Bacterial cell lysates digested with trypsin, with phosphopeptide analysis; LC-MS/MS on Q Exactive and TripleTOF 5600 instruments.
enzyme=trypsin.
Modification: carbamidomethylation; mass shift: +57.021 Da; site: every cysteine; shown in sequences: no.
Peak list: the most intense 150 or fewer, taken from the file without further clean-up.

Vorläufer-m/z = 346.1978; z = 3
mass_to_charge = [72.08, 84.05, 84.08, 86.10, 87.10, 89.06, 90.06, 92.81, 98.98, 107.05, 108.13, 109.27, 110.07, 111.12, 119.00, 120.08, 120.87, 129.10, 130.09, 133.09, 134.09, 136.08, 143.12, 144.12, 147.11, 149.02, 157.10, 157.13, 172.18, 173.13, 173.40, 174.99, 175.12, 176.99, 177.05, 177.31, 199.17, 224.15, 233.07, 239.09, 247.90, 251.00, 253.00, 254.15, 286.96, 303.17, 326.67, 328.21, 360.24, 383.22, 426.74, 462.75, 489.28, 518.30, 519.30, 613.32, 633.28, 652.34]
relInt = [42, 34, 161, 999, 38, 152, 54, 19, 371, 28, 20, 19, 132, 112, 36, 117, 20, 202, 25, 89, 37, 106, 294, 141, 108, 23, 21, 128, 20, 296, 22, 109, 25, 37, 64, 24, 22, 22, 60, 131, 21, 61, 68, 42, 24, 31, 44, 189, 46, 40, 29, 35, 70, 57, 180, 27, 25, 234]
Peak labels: 84.05 = imm E-H2O; 84.08 = imm K-NH3; 86.10 = imm L/I; 87.10 = imm L/I iso1; 129.10 = y1-H2O; 130.09 = y1-NH3; 136.08 = imm Y; 147.11 = y1; 157.13 = a2; 254.15 = b3-H2O; 326.67 = y5^2+; 360.24 = y3; 383.22 = y6^2+; 426.74 = y7^2+; 489.28 = y4; 652.34 = y5
Plausible peptides:
1) LASLYEGRK (prob. 99%)
Modified residues: none
Calculated mass: 1035.5713 Da
Intensity explained: 41%
Backbone bonds with an ion: 6 of 8
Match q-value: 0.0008